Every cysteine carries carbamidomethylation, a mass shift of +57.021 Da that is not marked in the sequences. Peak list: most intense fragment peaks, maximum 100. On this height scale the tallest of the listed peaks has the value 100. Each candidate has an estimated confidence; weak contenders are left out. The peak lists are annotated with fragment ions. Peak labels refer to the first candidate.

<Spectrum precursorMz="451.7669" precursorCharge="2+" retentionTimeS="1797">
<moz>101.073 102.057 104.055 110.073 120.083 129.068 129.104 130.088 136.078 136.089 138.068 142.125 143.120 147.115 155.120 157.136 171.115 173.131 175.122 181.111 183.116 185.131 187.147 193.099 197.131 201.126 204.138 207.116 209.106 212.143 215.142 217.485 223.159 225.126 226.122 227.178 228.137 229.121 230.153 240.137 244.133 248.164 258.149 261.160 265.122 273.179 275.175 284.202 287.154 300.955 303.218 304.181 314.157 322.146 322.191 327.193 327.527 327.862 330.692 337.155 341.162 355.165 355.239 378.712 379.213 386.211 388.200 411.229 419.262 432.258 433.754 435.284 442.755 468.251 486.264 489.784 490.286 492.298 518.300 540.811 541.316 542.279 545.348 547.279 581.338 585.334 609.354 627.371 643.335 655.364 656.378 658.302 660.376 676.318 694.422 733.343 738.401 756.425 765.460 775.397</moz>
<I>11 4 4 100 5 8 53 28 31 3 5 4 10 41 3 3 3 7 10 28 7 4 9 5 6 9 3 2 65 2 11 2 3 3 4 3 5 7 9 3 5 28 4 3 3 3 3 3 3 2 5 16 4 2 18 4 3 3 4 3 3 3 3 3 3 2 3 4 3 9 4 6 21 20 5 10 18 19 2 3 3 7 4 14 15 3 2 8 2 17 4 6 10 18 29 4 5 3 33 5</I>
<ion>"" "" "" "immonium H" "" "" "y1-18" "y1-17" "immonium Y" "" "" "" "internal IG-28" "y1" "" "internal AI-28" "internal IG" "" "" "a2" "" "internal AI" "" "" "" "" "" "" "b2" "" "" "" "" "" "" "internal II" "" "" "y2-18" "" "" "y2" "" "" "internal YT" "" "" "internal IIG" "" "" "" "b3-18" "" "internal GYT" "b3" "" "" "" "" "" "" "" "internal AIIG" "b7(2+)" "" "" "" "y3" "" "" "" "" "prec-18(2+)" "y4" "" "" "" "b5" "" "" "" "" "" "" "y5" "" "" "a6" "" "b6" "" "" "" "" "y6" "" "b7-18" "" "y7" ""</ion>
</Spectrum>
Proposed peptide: HAIIGYTK [99%]
Formula: C42H67N11O11 | Precursor mass error: +18.9 ppm | Measured neutral mass: 901.519 Da

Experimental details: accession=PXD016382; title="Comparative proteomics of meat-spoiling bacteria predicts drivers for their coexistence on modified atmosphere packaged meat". Experimental condition: material: bacterial cells; medium: meat simulation medium; time: exponential growth phase. Protease: trypsin. Which instrument and fragmentation? Q Exactive HF-X and HCD.